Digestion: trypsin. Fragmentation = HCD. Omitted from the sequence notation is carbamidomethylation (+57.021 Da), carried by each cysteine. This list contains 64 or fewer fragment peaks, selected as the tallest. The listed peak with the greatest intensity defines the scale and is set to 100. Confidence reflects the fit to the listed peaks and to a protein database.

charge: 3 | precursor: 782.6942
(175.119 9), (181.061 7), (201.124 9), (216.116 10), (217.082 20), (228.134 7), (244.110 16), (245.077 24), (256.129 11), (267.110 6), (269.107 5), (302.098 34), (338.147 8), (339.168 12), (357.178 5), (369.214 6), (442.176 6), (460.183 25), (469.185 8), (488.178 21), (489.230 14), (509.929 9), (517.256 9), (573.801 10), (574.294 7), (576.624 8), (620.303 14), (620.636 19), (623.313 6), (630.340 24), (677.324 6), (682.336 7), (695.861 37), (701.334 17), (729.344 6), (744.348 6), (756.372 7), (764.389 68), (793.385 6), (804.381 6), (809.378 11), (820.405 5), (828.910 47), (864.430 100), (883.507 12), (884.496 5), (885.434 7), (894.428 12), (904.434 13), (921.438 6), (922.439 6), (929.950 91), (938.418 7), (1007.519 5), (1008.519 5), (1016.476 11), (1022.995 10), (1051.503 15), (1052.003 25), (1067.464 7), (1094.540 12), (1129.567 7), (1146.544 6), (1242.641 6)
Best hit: DEGWMAEHMLIMGVTRPCGR, 99%
Modified residues: only the fixed ones
Elemental formula: C98H156N30O29S4
Theoretical neutral mass: 2345.0537 Da
Cleavages seen: 12 of 19
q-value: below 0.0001
Precursor neutral mass: 2345.061 Da
Stretches of unproven order: M12-G19
Interpreted peaks: 864.430 = y15 2+; 929.950 = y16 2+; 764.389 = y13 2+; 828.910 = y14 2+; 695.861 = y12 2+; 302.098 = b3; 1052.003 = y18 2+ isotope; 460.183 = a4; 245.077 = b2; 630.340 = y11 2+; 488.178 = b4; 217.082 = a2; 701.334 = y18 3+; 244.110 = internal GW; 1051.503 = y18 2+; 1016.476 = y9-NH3; 573.801 = y10 2+; 216.116 = internal GW-CO; 1022.995 = y17 2+; 175.119 = y1; 517.256 = y9 2+; 201.124 = internal VT; 469.185 = internal MAEH; 338.147 = internal AEH; 1129.567 = y10-NH3; 885.434 = y8-NH3; 267.110 = internal EH; 729.344 = y6-NH3; 1242.641 = y11-NH3; 921.438 = y16-NH3 2+; 744.348 = y19 3+; 820.405 = y14-NH3 2+; 269.107 = internal HM